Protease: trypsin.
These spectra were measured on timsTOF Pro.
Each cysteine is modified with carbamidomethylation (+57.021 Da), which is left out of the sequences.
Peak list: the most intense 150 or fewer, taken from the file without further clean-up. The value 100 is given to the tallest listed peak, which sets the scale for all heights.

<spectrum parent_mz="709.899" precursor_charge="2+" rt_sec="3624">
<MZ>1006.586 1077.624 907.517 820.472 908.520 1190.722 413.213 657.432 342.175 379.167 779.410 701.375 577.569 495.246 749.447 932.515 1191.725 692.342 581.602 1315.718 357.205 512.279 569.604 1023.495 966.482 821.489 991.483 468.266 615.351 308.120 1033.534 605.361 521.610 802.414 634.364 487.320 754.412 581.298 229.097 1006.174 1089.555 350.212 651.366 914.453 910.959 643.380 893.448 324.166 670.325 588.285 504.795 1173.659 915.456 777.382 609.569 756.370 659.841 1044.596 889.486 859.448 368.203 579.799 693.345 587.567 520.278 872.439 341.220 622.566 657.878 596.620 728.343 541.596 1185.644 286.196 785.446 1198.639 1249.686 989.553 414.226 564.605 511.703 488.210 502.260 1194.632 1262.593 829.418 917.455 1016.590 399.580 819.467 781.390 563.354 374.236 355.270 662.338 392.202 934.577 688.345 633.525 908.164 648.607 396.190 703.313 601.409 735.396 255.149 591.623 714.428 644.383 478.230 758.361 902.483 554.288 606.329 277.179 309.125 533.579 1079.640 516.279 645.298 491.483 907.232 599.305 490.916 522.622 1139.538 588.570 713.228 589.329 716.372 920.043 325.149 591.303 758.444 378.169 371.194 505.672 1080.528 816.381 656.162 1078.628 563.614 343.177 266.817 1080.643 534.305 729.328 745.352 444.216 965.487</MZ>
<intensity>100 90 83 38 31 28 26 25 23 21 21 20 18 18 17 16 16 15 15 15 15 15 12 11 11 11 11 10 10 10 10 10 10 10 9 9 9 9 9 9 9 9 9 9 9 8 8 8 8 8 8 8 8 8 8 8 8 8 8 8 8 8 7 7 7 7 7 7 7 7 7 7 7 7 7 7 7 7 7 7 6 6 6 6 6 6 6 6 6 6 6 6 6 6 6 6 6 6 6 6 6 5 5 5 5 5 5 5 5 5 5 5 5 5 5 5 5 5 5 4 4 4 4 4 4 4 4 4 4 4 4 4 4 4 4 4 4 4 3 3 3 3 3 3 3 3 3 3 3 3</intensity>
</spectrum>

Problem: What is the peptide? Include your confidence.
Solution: NNLAVSYGILVQK, probability 0.99

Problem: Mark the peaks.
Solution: 308.120 = internal SYG | 309.125 = internal SYG 13C | 324.166 = b3-H2O | 325.149 = b3-NH3 | 342.175 = b3 | 343.177 = b3 13C | 374.236 = y3 | 396.190 = b4-NH3 | 413.213 = b4 | 487.320 = y4 | 495.246 = b5-NH3 | 512.279 = b5 | 581.298 = b6-H2O | 599.305 = b6 | 657.432 = y6 | 745.352 = b7-NH3 | 907.517 = y8 | 908.520 = y8 13C | 989.553 = y9-NH3 | 1006.586 = y9 | 1077.624 = y10 | 1078.628 = y10 13C | 1079.640 = y10 13C2 | 1080.643 = y10 13C3 | 1190.722 = y11 | 1191.725 = y11 13C

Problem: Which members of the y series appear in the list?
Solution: y3, y4, y6, y8, y9, y10 and y11.

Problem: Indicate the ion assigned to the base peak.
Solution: The ion y9 accounts for m/z 1006.586: the last 9 residues (VSYGILVQK), charge 1+.

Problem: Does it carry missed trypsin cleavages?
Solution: No, none.

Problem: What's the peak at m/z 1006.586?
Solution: Ion: y9. m/z: 1006.586. Corresponds to the last 9 residues (VSYGILVQK), charge 1+.